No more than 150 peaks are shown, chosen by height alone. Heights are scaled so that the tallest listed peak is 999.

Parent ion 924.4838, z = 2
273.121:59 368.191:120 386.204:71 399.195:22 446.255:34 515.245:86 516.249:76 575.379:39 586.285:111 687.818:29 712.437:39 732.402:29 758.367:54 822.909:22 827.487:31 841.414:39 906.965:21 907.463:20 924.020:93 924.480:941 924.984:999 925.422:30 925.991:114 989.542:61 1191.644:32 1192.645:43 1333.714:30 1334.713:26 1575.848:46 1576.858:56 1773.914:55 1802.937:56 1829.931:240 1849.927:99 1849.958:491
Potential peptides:
- [+57.0215]-NTLEAATTYNHTLITK - more likely than not
Precursor neutral mass: 1846.953 Da
Fragment matches:
mz,ion
575.379,y5
712.437,y6
989.542,y8
1191.644,y10
1333.714,y12
1575.848,y14
273.121,b2
386.204,b3
515.245,b4
586.285,b5
758.367,b7
687.818,b12 2+
368.191,b3-H2O
841.414,b8-H2O
924.480,p 2+
924.984,p 2+ 13C
1192.645,y10 13C
1334.713,y12 13C
1576.858,y14 13C

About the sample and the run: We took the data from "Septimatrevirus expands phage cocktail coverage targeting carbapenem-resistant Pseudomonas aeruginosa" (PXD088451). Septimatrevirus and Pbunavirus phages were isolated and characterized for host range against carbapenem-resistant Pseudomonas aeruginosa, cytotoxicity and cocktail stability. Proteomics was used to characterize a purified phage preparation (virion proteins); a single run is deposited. Digestion enzyme: trypsin. Mass spectrometer used: timsTOF HT.